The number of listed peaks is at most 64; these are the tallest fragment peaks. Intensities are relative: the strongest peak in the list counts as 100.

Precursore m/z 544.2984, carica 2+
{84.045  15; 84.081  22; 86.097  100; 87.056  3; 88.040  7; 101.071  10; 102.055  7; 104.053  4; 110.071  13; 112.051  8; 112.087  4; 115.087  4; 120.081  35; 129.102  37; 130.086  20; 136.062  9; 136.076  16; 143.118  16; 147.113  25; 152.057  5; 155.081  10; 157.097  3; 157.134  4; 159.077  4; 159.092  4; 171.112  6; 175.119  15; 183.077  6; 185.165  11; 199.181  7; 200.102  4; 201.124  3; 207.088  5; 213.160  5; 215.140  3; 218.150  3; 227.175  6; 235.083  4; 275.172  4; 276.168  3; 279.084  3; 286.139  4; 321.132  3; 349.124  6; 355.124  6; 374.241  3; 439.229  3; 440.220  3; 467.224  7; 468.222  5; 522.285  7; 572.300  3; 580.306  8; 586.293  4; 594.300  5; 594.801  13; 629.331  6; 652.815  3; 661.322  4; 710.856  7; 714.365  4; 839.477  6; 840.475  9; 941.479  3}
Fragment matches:
147.11  y1+ +K
218.15  y2+ +A
275.17  y3+ +G
374.24  y4+ +V
714.37  b6+
941.48  b9+ +VGA
129.10  y1-H2O+
130.09  y1-NH3+
201.12  y2-NH3+
467.22  b4-NH3+
84.05  imm(E-H2O)
84.08  imm(K-NH3)
86.10  imm(L/I)
102.06  imm(E)
104.05  imm(M)
112.09  imm(R-NH3)
Peptide call: [+27.9949]-LREGMVVGAK, probability 35% or something else, probability 65%
Observed mass: 1086.582 Da

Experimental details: The sample was taken from Caulobacter vibrioides NA1000. Sample conditions: strain: NA1000; material: cells; genotype: wild type; time: exponential phase; medium: PYE; extract: SCX fraction, IMAC phosphopeptide enrichment. The digesting enzyme was trypsin. The measurements used Q Exactive as the mass spectrometer and HCD for fragmentation.